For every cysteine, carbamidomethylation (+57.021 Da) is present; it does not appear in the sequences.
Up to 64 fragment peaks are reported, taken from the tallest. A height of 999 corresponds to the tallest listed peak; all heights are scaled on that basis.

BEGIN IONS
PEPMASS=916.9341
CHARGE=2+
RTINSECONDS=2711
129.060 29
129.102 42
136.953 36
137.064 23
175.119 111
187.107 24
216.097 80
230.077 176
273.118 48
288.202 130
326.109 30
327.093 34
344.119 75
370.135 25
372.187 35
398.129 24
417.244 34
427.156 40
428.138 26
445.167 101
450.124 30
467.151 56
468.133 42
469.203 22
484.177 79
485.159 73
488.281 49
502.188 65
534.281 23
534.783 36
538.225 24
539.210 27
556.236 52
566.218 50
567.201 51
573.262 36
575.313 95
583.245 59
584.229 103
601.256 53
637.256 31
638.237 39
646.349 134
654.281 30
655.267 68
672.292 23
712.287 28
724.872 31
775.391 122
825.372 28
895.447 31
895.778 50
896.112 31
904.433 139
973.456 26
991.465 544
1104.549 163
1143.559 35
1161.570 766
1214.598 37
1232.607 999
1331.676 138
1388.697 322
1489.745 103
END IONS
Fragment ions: 175.119 y1, 288.202 y2, 417.244 y3, 488.281 y4, 575.313 y5, 646.349 y6, 775.391 y7, 904.433 y8, 991.465 y9, 1104.549 y10, 1161.570 y11, 1232.607 y12, 1331.676 y13, 1388.697 y14, 1489.745 y15, 344.119 b3, 445.167 b4, 502.188 b5, 601.256 b6, 672.292 b7, 973.456 y9-18, 1143.559 y11-18, 1214.598 y12-18, 326.109 b3-18, 327.093 b3-17, 427.156 b4-18, 428.138 b4-17, 484.177 b5-18, 485.159 b5-17, 583.245 b6-18, 584.229 b6-17, 654.281 b7-18, 655.267 b7-17, 712.287 b8-17, 825.372 b9-17, 573.262 a6, 230.077 int(NS(fo))
Sequence: NNS(fo)TGVAGLSEEASAELR (likely) / NS(fo)NTGVAGLSEEASAELR (unlikely)
Two adjacent residues could be the other way round.
Precursor neutral mass: 1831.854 Da

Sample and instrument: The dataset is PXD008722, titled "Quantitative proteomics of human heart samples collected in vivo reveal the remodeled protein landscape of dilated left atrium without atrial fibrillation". The sample was obtained from Homo sapiens. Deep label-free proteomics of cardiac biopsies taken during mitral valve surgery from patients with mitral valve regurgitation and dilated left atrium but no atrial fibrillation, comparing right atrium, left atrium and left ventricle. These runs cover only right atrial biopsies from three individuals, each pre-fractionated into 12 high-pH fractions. The proteins were cleaved with trypsin. Spectra were acquired by HCD fragmentation; the instrument was Q Exactive.